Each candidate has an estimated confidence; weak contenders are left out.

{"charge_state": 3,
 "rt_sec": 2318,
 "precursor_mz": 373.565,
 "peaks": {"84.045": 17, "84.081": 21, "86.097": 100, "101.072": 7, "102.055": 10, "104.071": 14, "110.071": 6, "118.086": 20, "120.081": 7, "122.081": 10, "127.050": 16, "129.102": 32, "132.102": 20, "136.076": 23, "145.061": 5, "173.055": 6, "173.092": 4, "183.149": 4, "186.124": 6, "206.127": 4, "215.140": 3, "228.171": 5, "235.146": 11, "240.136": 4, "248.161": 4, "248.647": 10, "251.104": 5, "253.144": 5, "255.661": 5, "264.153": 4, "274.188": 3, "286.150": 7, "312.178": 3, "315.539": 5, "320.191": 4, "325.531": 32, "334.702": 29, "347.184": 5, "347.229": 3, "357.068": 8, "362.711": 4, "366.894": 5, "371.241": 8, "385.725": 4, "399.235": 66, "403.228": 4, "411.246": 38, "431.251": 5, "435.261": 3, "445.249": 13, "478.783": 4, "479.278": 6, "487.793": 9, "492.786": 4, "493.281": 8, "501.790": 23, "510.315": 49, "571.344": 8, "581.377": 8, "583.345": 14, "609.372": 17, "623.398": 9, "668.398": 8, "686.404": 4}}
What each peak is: 118.09 = y1 +V, 274.19 = y2 +R, 411.25 = y3 +H, 206.13 = y3++, 510.32 = y4 +V, 255.66 = y4++, 623.40 = y5 +I, 286.15 = b2 +RE, 399.24 = b3 +I, 248.65 = b4++ +P, 609.37 = b5 +I, 240.14 = b4-NH3++, 492.79 = b8-NH3++, 371.24 = a3, 581.38 = a5, 84.05 = immonium E-H2O, 86.10 = immonium L/I, 102.06 = immonium E, 110.07 = immonium H
Candidate sequences:
- REIPIVHRV (0.99)
Calculated mass: 1117.6720 Da
Protein match: Signal peptidase complex catalytic subunit SEC11A (SEC11A, P67812)
Organism: Homo sapiens
Observed mass: 1117.673 Da
Residues whose order the peaks leave open: R1-E2

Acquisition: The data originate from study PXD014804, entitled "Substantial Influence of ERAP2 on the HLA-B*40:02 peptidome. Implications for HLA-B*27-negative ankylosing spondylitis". Derived from Homo sapiens. Experimental condition: strain: HMy2.C1R transfected with HLA-B*40:02; material: B lymphoblastoid cells; extract: HLA class I-bound peptides (W6/32 immunoaffinity, acid elution). Digestion enzyme: none used. Acquisition: HCD on Q Exactive.